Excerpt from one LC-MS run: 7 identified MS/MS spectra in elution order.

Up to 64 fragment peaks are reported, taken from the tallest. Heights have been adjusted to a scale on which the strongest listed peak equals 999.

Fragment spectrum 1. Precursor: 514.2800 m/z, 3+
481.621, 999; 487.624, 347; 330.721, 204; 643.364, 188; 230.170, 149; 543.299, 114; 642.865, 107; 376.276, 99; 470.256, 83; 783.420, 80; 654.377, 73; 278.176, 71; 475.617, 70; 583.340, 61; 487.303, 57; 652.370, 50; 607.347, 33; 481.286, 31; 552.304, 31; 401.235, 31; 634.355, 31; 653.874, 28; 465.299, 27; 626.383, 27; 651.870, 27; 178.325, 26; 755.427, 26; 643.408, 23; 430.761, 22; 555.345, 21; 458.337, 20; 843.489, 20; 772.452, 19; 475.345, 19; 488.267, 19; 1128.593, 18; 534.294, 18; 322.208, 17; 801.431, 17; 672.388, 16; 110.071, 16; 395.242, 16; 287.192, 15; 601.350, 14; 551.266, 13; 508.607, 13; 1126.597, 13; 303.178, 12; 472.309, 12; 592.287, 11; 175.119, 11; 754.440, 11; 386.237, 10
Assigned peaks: 230.170 is whole tag, 287.192 is b1, 322.208 is y3-17(2+), 330.721 is y3(2+), 376.276 is y1, 386.237 is y4-18(2+), 395.242 is y4(2+), 401.235 is b2, 430.761 is y5(2+), 470.256 is b3-98, 481.621 is precursor-98(3+), 487.303 is y6(2+), 508.607 is precursor-17(3+), 534.294 is b8-98(2+), 583.340 is b4-98, 643.408 is y3-17, 654.377 is b5-98, 772.452 is y4-17, 783.420 is b6-98, 843.489 is y5-17
Candidate sequences:
1) (tmt)-GNS(ph)LAEQRK(tmt)	0.99
PTMs: a TMT 6/10/11-plex tag on the N-terminus, phosphorylation on S3 and a TMT 6/10/11-plex tag on K9 | Bonds covered: 7 of 8 | From protein: TOM1-like protein 2 (Tom1l2, Q5SRX1) | Stretches of unproven order: Q7-R8

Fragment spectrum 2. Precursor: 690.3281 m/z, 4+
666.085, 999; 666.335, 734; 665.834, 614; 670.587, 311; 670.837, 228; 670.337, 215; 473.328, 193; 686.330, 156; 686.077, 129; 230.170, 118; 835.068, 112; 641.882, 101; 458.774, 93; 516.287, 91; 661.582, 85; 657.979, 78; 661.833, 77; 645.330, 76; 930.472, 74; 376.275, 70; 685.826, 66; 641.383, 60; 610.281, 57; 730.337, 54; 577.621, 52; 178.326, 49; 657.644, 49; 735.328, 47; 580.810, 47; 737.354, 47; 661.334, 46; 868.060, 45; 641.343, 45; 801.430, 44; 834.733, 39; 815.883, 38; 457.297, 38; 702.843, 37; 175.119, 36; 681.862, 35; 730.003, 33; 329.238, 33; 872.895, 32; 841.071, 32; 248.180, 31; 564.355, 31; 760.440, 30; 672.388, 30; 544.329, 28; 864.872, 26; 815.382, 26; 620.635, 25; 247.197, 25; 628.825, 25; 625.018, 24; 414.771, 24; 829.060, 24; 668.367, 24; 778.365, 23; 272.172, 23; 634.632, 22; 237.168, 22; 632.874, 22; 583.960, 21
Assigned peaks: 230.170 is whole tag, 237.168 is y2(2+), 329.238 is b1, 376.275 is y1, 457.297 is b2, 458.774 is y6(2+), 473.328 is y2, 516.287 is y7(2+), 544.329 is b3, 580.810 is y8(2+), 610.281 is y13(3+), 628.825 is b9-98(2+), 645.330 is y9(2+), 665.834 is precursor-98(4+), 666.085 is precursor-98(4+)+i, 666.335 is precursor-98(4+)+2i, 672.388 is b4, 685.826 is precursor-18(4+), 686.077 is precursor-17(4+), 686.330 is precursor-17(4+)+i, 702.843 is y10(2+), 735.328 is b10(2+), 737.354 is y11-98(2+), 760.440 is y5, 801.430 is b5, 815.382 is b12-98(2+), 815.883 is b12-98(2+)+i, 872.895 is b13-98(2+), 930.472 is b6
Candidate sequences:
1) (tmt)-VQSQEETRS(ph)DEEDRASEPK(tmt)	0.90
2) (tmt)-VQSQEET(ph)RSDEEDRASEPK(tmt)	0.10
The site of the modification is ambiguous.
PTMs: a TMT 6/10/11-plex tag on the N-terminus, phosphorylation on S9 and a TMT 6/10/11-plex tag on K19 | Bonds covered: 14 of 18 | From protein: Zinc finger CCCH domain-containing protein 18 (Zc3h18, Q0P678) | Stretches of unproven order: T7-S9, A15-E17

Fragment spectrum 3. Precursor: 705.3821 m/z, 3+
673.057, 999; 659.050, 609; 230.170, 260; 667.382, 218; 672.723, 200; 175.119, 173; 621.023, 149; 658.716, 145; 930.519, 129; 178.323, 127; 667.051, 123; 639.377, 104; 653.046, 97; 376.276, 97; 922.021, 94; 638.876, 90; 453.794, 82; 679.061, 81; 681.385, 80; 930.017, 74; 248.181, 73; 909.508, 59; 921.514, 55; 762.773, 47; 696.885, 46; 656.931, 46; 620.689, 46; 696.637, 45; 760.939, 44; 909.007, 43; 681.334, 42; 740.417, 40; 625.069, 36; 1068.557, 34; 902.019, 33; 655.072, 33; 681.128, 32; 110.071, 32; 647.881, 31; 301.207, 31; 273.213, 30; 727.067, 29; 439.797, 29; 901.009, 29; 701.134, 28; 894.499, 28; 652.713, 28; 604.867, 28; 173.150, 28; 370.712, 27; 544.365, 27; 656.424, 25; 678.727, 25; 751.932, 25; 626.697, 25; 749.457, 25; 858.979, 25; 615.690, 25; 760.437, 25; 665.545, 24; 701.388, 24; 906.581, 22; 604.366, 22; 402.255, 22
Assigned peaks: 175.119 is y1, 230.170 is whole tag, 273.213 is a1, 301.207 is b1, 370.712 is y6(2+), 402.255 is b2, 453.794 is b4(2+), 604.366 is b7(2+), 604.867 is b7(2+)+i, 638.876 is b8-98(2+), 639.377 is b8-98(2+)+i, 672.723 is precursor-98(3+), 740.417 is y6, 906.581 is b4
Candidate sequences:
1) (tmt)-ATFK(tmt)PGFS(ph)PQPSRR	0.85
2) other	0.15
PTMs: a TMT 6/10/11-plex tag on the N-terminus, a TMT 6/10/11-plex tag on K4 and phosphorylation on S8 | Bonds covered: 6 of 13 | From protein: Protein phosphatase 1 regulatory subunit 3A (Ppp1r3a, Q99MR9) | Stretches of unproven order: F3-K4, P5-F7, P9-R13

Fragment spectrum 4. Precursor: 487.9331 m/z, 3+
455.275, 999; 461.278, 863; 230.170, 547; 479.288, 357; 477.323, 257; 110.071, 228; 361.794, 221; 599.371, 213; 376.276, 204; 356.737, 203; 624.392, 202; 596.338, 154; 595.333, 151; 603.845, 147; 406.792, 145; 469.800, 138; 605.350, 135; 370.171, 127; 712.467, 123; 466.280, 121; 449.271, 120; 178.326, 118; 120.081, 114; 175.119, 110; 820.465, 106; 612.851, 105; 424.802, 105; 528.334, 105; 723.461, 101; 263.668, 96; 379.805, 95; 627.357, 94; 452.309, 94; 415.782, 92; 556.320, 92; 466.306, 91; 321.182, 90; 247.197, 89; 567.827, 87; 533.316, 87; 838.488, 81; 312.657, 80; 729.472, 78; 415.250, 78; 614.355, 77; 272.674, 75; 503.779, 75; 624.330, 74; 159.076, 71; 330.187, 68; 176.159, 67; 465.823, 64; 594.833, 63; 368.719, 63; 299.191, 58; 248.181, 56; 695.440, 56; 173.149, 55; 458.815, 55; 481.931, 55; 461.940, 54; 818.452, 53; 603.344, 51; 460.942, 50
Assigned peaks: 120.081 is imm. F, 230.170 is whole tag, 263.668 is b3-98(2+), 312.657 is b3(2+), 321.182 is b4-98(2+), 370.171 is b4(2+), 376.276 is y1, 455.275 is precursor-98(3+), 477.323 is y2, 481.931 is precursor-18(3+), 533.316 is y7(2+), 624.392 is y3, 723.461 is y4, 838.488 is y5
Candidate sequences:
1) (tmt)-S(ph)ARDVFTK(tmt)	0.99
PTMs: a TMT 6/10/11-plex tag on the N-terminus, phosphorylation on S1 and a TMT 6/10/11-plex tag on K8 | Bonds covered: 6 of 7 | From protein: Non-selective voltage-gated ion channel VDAC1 (Vdac1, Q60932) | Stretches of unproven order: A2-R3

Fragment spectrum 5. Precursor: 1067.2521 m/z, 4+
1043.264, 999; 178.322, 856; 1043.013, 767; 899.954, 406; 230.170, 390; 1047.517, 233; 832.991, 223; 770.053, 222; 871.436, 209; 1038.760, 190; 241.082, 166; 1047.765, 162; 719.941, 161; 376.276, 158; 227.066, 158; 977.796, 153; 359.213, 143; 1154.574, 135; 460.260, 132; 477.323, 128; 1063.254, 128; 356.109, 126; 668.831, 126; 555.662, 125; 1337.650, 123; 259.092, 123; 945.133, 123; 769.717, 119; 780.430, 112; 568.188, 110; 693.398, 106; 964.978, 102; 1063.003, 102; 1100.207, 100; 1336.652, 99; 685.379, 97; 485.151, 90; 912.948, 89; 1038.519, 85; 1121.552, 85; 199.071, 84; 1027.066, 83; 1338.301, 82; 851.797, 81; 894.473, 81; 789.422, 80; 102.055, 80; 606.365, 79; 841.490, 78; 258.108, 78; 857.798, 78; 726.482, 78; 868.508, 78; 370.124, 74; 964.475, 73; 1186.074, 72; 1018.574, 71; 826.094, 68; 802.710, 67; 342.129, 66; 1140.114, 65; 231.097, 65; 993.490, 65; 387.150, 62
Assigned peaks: 102.055 is imm. E, 230.170 is whole tag, 359.213 is b1, 376.276 is y1, 460.260 is b2, 477.323 is y2, 606.365 is y3, 668.831 is y12(2+), 693.398 is y4, 780.430 is y5, 871.436 is b6, 894.473 is y6, 899.954 is b14(2+), 964.475 is b15(2+), 964.978 is b15(2+)+i, 1038.519 is y8, 1063.003 is precursor-17(4+), 1063.254 is precursor-17(4+)+i, 1336.652 is y12, 1337.650 is y12+i
Candidate sequences:
1) (tmt)-ETPQGELRSEVVEDEGPRS(ph)PVAEEPGGSGSNSSETK(tmt)	0.90
PTMs: a TMT 6/10/11-plex tag on the N-terminus, phosphorylation on S19 and a TMT 6/10/11-plex tag on K36 | Bonds covered: 13 of 35 | Stretches of unproven order: P3-E6, L7-D14, G16-E24, P25-S28, G29-S30

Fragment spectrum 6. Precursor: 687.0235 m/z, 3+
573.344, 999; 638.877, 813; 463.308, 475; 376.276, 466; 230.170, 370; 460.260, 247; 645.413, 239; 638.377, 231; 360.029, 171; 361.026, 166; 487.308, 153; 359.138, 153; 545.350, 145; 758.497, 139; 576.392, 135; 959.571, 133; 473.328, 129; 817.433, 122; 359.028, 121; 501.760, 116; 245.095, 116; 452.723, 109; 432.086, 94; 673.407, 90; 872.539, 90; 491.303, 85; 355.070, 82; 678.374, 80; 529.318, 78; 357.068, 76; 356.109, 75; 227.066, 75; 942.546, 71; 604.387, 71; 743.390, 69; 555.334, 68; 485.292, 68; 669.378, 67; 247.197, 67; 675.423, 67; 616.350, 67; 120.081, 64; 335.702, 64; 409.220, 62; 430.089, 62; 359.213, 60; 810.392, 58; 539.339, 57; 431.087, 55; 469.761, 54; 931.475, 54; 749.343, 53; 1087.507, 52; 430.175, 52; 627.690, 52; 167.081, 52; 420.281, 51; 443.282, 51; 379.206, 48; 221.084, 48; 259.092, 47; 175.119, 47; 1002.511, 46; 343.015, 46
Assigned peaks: 230.170 is whole tag, 245.095 is internal PM(ox), 359.138 is internal PM(ox)N, 359.213 is b1, 376.276 is y1, 430.175 is internal PM(ox)NA, 460.260 is b2, 463.308 is y2, 545.350 is a3, 555.334 is b3-18, 573.344 is b3, 576.392 is y3, 645.413 is y4-98, 743.390 is y4, 758.497 is y5-98, 817.433 is b5, 872.539 is y6-98, 931.475 is b6, 959.571 is y7-98, 1002.511 is b7
Candidate sequences:
1) (tmt)-ETIPM(ox)NASNLS(ph)LSK(tmt)	0.99
PTMs: a TMT 6/10/11-plex tag on the N-terminus, oxidation on M5, phosphorylation on S11 and a TMT 6/10/11-plex tag on K14 | Bonds covered: 10 of 13 | From protein: Tumor necrosis factor receptor superfamily member 6 (Fas, P25446) | Stretches of unproven order: P4-M5, S8-L10

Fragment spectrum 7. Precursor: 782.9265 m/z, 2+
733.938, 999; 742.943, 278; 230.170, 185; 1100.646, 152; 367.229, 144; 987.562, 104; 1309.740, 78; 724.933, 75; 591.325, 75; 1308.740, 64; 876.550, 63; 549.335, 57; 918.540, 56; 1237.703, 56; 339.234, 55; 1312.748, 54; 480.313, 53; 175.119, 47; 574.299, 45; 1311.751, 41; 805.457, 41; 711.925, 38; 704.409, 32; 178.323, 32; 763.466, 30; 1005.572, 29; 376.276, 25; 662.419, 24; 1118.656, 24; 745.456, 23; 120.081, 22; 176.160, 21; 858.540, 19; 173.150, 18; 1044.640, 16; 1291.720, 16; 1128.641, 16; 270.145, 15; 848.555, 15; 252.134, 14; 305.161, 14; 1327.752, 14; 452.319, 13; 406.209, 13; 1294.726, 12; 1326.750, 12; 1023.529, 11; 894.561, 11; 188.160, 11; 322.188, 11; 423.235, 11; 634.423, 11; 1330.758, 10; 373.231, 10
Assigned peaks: 120.081 is imm. F, 175.119 is y1, 230.170 is whole tag, 252.134 is internal PAT-18, 270.145 is internal PAT, 305.161 is y2-17, 322.188 is y2, 339.234 is a1, 367.229 is b1, 406.209 is y3-17, 423.235 is y3, 452.319 is a2, 480.313 is b2, 549.335 is b3-98, 574.299 is y5-17, 591.325 is y5, 662.419 is b4-98, 704.409 is y6, 733.938 is precursor-98(2+), 763.466 is b5-98, 805.457 is y7, 876.550 is b6-98, 918.540 is y8, 987.562 is y9-98, 1044.640 is b8-98, 1100.646 is y10-98
Candidate sequences:
1) (tmt)-HIS(ph)LTLPATFR	0.99
PTMs: a TMT 6/10/11-plex tag on the N-terminus and phosphorylation on S3 | Bonds covered: 9 of 10 | From protein: Multivesicular body subunit 12B (Mvb12b, Q6KAU4) | Stretches of unproven order: P7-A8

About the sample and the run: The sample comes from Mus musculus. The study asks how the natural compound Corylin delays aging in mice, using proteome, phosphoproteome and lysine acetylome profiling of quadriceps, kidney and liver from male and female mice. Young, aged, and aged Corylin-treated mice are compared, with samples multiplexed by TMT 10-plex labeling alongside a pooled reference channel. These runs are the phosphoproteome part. Tissue proteins extracted, trypsin digested, TMT 10-plex labeled and pooled; acetyl-lysine immunoaffinity enrichment, then TiO2 phosphopeptide enrichment of flow-through; 2D nanoLC-MS/MS on Dionex UltiMate 3000 with Orbitrap Fusion Lumos, MS2 quantification. The peptides come from proteins digested with trypsin. Acquisition instrument: Orbitrap Fusion Lumos.